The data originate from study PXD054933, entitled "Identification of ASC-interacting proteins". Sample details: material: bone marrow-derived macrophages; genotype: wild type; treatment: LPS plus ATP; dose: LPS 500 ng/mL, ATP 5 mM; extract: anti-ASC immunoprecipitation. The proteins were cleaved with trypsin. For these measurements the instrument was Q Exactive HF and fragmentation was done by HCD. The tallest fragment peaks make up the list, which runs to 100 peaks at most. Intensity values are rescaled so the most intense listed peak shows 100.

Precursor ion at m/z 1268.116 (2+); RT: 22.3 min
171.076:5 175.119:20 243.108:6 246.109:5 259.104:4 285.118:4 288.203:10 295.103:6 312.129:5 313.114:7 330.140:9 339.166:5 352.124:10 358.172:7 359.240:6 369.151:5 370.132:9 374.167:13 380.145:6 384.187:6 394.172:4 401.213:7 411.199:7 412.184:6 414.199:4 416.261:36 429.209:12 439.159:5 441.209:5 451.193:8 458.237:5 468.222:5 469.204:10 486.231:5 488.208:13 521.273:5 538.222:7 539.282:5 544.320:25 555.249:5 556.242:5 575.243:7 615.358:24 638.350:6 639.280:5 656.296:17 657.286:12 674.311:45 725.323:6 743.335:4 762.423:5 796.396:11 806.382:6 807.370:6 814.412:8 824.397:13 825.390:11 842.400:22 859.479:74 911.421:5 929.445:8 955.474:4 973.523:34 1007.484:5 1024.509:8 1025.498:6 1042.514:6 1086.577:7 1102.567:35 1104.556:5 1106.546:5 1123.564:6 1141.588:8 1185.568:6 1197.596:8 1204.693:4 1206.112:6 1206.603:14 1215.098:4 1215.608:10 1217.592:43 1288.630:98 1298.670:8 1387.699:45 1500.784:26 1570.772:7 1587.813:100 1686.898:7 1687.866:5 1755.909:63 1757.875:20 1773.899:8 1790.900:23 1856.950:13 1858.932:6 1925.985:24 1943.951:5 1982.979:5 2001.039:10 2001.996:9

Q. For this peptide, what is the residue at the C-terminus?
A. R = arginine.

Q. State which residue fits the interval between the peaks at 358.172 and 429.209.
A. Spacing 71.037 -> alanine (A), residue mass 71.037.

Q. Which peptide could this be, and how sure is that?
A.
1) VSNGADSMSVSLVADENPFAQGALR (99%)

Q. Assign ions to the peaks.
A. y15 (1587.813); y12 (1288.630); y8 (859.479); y17-H2O (1755.909); y13 (1387.699); y11 (1217.592); y4 (416.261); y10 (1102.567); y9 (973.523); y14 (1500.784); y5 (544.320); y6 (615.358); y1 (175.119); b5 (429.209); y2 (288.203); int SNGA (330.140); y17 (1773.899); a5 (401.213); b5-H2O (411.199); b4 (358.172); int NGA (243.108); b5-NH3 (412.184); y3 (359.240); y7 (762.423); int SNG (259.104)